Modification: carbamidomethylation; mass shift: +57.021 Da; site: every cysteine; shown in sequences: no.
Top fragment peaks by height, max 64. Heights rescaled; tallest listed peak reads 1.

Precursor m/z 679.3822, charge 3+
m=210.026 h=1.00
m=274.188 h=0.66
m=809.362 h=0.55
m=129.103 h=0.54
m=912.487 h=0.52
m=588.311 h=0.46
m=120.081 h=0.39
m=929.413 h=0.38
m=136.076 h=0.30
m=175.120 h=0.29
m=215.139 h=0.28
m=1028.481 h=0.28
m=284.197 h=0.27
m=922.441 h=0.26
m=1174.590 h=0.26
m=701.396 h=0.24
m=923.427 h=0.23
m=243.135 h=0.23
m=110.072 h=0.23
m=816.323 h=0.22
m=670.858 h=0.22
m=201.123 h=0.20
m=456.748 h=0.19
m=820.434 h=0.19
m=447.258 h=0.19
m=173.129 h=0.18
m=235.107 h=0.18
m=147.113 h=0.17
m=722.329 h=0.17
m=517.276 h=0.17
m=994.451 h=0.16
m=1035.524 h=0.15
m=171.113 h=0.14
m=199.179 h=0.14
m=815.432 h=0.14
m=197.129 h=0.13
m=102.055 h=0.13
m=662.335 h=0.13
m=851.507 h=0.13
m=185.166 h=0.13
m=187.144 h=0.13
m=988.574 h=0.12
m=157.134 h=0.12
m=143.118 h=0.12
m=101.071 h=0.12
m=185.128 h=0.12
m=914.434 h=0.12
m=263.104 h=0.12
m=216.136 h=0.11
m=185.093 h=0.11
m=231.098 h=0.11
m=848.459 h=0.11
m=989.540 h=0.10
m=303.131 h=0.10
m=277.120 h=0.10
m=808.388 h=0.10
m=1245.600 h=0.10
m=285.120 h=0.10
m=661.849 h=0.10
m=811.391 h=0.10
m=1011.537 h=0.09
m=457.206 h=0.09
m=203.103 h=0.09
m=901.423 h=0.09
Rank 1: GLIIHSLKPDNFIAGADVR
P(correct): 99%
Elemental formula: C92H150N26O26
Mass error: +1.6 ppm
Matched intensity: 26%
Protein: Fatty acid oxidation complex subunit alpha (fadJ, Q9KT58)
Position in protein: 55-73
Precursor neutral mass: 2035.125 Da
Peaks accounted for: y1 (175.120) | y2 (274.188) | y5 (517.276) | y6 (588.311) | y7 (701.396) | y8 (848.459) | y11 (1174.590) | y15^2 (820.434) | b2 (171.113) | b3 (284.197) | a2 (143.118) | H immonium (110.072) | F immonium (120.081)

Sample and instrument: Species sampled: Vibrio cholerae O1 biovar El Tor str. N16961. Sample conditions: strain: N16961; material: membrane fraction; fraction: gel band 10. The peptides come from proteins digested with trypsin. The experiment used Orbitrap Fusion Lumos as its mass spectrometer.